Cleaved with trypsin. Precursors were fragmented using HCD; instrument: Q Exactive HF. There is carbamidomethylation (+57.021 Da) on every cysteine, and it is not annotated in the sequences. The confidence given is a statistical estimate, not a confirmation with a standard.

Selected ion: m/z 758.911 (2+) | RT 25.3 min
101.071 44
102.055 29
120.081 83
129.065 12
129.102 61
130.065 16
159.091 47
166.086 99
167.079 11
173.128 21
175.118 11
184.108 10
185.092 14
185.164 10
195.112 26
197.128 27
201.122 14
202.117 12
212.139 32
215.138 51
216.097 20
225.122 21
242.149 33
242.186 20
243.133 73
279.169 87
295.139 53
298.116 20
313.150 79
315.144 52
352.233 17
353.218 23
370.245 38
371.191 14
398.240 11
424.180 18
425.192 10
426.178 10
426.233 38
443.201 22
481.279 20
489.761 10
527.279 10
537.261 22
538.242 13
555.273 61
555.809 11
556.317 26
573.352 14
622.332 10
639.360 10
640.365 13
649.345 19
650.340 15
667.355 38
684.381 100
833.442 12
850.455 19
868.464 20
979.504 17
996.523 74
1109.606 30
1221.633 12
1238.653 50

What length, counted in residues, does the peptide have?
Number of residues: 12.

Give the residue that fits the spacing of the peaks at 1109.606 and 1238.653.
The spacing comes out at 129.047. That corresponds to glutamate (E), residue mass 129.043.

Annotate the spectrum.
* 101.071 = imm. Q
* 102.055 = imm. E
* 120.081 = imm. F
* 159.091 = imm. W
* 166.086 = y1
* 185.092 = internal PS
* 215.138 = internal LE-28
* 216.097 = internal SQ
* 225.122 = internal LE-18
* 242.149 = internal LQ
* 242.186 = b2
* 243.133 = internal LE
* 279.169 = y2
* 295.139 = internal QPS-18
* 313.150 = internal QPS
* 315.144 = internal QW
* 352.233 = b3-18
* 353.218 = b3-17
* 370.245 = b3
* 371.191 = internal QLE
* 426.233 = internal PSQL
* 443.201 = internal QWQ
* 489.761 = b8-18^2
* 555.273 = internal PSQLE
* 556.317 = b4
* 667.355 = b5-17
* 684.381 = b5
* 833.442 = y7
* 850.455 = b7-18
* 868.464 = b7
* 979.504 = b8-17
* 996.523 = b8
* 1109.606 = b9
* 1221.633 = b10-17
* 1238.653 = b10

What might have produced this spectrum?
KLQWQPSQLELF
Confidence: confident

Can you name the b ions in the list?
b2, b3, b4, b5, b7, b8, b9 and b10.

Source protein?
NACHT, LRR and PYD domains-containing protein 3 (Nlrp3, Q8R4B8), residues 618 to 629.

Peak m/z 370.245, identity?
Assignment for m/z 370.245: b3, i.e. the first 3 residues (KLQ), charge 1+.